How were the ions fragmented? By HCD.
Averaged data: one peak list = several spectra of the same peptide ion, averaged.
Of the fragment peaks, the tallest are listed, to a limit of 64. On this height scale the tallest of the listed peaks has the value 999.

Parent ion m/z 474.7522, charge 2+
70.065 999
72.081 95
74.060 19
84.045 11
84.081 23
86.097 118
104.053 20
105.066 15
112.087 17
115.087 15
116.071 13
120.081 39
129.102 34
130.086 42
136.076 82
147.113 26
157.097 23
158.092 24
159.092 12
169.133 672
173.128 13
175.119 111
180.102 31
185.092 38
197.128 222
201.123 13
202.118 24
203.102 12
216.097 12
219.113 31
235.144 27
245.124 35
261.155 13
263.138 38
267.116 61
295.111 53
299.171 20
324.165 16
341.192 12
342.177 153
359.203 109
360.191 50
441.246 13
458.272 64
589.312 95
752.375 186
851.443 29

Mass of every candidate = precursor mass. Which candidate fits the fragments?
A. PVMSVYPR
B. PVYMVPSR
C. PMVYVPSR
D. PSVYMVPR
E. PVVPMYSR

The answer is B. Compare the matched b and y ions: 4 for A, 8 for B, 4 for C, 3 for D and 4 for E.

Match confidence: 99%
Marked peaks:
y1: 175.119
y3: 359.203
y4: 458.272
y5: 589.312
y6: 752.375
y7: 851.443
b2: 197.128
b3: 360.191
y1-NH3: 158.092
y2-NH3: 245.124
y3-H2O: 341.192
y4-NH3: 441.246
a2: 169.133
internal PS-CO: 157.097
internal PS: 185.092
internal VY-CO: 235.144
internal VY: 263.138
internal YM-CO: 267.116
internal YM: 295.111
Imm-P: 70.065
Imm-V: 72.081
Imm-M: 104.053
Imm-R-NH3: 112.087
Imm-Y: 136.076